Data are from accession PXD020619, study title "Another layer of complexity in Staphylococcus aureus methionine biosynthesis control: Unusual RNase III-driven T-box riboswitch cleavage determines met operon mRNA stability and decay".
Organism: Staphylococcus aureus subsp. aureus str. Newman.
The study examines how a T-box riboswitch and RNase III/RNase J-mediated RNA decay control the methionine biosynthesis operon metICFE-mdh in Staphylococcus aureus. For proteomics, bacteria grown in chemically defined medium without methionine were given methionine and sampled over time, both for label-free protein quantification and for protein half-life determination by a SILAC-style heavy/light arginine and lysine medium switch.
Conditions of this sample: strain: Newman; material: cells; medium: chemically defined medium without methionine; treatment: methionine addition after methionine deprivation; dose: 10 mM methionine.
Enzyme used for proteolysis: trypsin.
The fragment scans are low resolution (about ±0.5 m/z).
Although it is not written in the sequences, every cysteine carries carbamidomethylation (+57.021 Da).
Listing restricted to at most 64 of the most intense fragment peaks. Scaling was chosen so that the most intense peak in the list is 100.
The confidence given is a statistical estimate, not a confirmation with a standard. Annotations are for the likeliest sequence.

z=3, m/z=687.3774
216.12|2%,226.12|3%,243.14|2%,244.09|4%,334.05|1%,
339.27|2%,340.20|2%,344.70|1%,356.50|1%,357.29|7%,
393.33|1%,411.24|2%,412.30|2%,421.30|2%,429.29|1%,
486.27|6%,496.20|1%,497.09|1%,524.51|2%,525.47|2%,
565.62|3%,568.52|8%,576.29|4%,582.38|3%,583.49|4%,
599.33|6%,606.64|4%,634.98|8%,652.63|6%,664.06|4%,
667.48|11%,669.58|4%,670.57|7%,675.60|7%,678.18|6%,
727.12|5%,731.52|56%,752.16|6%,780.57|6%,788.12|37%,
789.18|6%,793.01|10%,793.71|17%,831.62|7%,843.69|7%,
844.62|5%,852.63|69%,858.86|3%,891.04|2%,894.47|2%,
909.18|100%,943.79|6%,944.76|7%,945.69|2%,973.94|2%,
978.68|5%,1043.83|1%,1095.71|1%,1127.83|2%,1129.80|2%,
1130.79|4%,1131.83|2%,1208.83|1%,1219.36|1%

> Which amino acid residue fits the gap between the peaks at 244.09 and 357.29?
The spacing comes out at 113.20. That corresponds to leucine or isoleucine (L/I), residue mass 113.08.

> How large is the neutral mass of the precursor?
2059.110 Da, which is the difference m/z − 1.00728 multiplied by 3.

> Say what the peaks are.
y4 (568.52), y5 (667.48), y6 (780.57), y12++ (731.52), y13++ (788.12), y14++ (852.63), y15++ (909.18), b2 (244.09), b3 (357.29), b4 (486.27), b5 (599.33), b16++ (943.79), b2-H2O (226.12), b3-H2O (339.27)

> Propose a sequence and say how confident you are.
NELELPENNKVLVFFVR [high]

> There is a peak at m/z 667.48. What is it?
The ion at m/z 667.48 is y5, corresponding to the last 5 residues (VFFVR), charge 1+.